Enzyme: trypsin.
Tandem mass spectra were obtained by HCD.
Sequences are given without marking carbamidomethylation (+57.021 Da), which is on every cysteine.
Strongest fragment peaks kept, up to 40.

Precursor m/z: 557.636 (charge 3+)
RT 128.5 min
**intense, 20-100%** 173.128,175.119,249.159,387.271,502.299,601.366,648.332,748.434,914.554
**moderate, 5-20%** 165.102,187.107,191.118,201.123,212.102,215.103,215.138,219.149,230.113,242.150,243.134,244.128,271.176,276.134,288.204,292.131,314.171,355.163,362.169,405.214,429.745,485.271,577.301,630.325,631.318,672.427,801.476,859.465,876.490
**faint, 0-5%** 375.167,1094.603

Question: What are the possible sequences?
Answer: LYQTAAFQFVDVIR
ID confidence: almost certain, 99%

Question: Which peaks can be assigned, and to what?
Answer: y1 175.119; y2 288.204; y3 387.271; y4 502.299; y5 601.366; y6 748.434; y7 876.490; y9 1094.603; b3 405.214; b5 577.301; b6 648.332; y2-NH3 271.176; y4-NH3 485.271; y7-NH3 859.465; y7-H2O^2+ 429.745; b6-H2O 630.325; b6-NH3 631.318; a2 249.159; int(VD-CO) 187.107; int(QT-H2O) 212.102; int(VD) 215.103; int(QT) 230.113; int(TAA) 244.128; int(FQ) 276.134; int(YQ) 292.131; int(VDV) 314.171; int(FVD) 362.169

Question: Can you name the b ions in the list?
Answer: b3, b5 and b6.

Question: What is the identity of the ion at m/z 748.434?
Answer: The peak at m/z 748.434 is assigned to y6, which represents the last 6 residues (FVDVIR), charge 1+.

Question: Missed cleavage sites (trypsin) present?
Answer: There are none.

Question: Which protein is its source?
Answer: Tetratricopeptide repeat protein (AZI86_10305, A0A150WSK7, Bdellovibrio bacteriovorus), residues 102 to 115 (other genes whose proteins hold it: 1).